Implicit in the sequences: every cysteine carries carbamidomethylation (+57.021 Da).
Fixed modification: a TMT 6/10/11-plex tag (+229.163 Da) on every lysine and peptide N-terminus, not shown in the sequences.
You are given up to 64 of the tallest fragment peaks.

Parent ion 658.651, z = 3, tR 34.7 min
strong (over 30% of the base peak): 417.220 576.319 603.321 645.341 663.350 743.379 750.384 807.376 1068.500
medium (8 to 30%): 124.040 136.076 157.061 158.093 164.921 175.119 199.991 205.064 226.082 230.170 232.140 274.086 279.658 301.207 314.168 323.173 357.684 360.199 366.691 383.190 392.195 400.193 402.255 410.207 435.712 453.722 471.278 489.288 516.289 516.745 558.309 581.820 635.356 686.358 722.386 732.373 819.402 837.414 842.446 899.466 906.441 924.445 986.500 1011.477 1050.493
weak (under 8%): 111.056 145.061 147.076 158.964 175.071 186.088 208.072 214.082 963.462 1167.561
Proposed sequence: ATSSSSSSSGVGM(+15.99)SVGQGR (very strong, 99%)
Chemical formula: C73[13C]4H133N24[15N]O33S
From protein: Lamin-B2 (Lmnb2, P21619)
Position in protein: 395-413
Marked peaks:
145.061  int(SG)
147.076  int(SS-CO)
157.061  int(SS-H2O)
158.093  y1-NH3
175.071  int(SS)
175.119  y1
186.088  int(GQ)
205.064  int(GM(+15.99))
230.170  intact tag
232.140  y2
301.207  b1
360.199  y3
400.193  y4-NH3
402.255  b2
417.220  y4
453.722  y9^2
471.278  b3-H2O
489.288  b3
516.289  y5
516.745  y11-H2O^2
558.309  b4-H2O
576.319  b4
603.321  y6
635.356  a5
645.341  b5-H2O
663.350  b5
686.358  y7-CH4SO
722.386  a6
732.373  b6-H2O
743.379  y8-CH4SO
750.384  b6
807.376  y8
819.402  b7-H2O
837.414  b7
842.446  y9-CH4SO
899.466  y10-CH4SO
906.441  y9
924.445  b8
963.462  y10
986.500  y11-CH4SO
1011.477  b9
1050.493  y11
1068.500  b10
1167.561  b11

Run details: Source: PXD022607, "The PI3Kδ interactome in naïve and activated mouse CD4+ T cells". Derived from Mus musculus. The sample: material: CD4+ T cell blasts; extract: streptavidin affinity purification; mixed: p110δ-AviTag vs control pull-down, unstimulated vs TCR-stimulated. The protein sample was treated with trypsin for digestion. Note that the data were acquired on Q Exactive Plus with HCD fragmentation.